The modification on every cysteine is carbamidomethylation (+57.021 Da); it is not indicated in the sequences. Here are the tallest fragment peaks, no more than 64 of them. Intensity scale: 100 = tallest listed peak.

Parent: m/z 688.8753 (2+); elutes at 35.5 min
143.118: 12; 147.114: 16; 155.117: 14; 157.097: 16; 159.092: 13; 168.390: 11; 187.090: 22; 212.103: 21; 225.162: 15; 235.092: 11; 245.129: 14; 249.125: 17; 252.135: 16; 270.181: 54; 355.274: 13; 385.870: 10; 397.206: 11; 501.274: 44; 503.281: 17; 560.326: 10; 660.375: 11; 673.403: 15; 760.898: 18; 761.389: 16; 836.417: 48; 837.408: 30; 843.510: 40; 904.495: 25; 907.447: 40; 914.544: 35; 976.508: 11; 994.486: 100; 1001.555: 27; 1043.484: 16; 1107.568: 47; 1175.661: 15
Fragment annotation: y1 +K at 147.114; y4 +ENL at 503.281; y7 +FGE at 836.417; y8 +A at 907.447; y9 +S at 994.486; y10 +L at 1107.568; b2 +VG at 157.097; b3 +I at 270.181
Proposed peptide: VGILSAFGEENLK (confidence 0.99)
Modifications: none; Elemental formula: C62H101N15O20; Precursor neutral mass: 1375.736 Da

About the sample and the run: Sample details: organism: Plasmodium falciparum; strain: NF54; extract: streptavidin pull-down of biotinylated proteins; method: nanoLC-MS/MS Orbitrap Exploris 480 DDA positive mode. Cleavage enzyme: trypsin. The fragments were produced by HCD.